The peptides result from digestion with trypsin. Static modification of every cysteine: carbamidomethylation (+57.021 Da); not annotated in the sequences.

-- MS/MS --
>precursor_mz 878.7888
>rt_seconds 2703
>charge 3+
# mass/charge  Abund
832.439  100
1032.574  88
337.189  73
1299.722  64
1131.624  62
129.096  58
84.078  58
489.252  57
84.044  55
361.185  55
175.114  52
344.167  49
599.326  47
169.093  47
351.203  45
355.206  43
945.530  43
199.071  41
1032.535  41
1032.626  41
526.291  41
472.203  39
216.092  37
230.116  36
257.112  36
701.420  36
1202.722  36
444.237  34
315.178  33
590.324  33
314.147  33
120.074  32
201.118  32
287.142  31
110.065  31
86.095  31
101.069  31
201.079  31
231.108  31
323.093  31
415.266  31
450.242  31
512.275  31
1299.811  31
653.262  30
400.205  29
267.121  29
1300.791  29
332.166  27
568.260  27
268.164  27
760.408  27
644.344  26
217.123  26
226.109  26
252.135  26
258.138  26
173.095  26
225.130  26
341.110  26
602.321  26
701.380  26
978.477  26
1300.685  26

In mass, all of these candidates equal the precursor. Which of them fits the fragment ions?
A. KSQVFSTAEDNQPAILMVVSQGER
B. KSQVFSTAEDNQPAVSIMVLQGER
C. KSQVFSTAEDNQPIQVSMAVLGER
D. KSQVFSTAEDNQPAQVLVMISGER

KSQVFSTAEDNQPAVSIMVLQGER, listed as B.

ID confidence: 0.99
Fragment assignments:
175.11  y1
361.19  y3
489.25  y4
602.32  y5
701.38  y6
351.20  y6^2+
832.44  y7
945.53  y8
1032.54  y9
1131.62  y10
1299.72  y12
590.32  b5
978.48  b9
287.14  y2-17
344.17  y3-17
472.20  y4-17
760.41  b7-18
268.16  PAV internal
332.17  SIM internal
599.33  PAVSIM internal
84.04  E-18 immonium
84.08  K-17 immonium
86.10  L/I immonium
101.07  Q immonium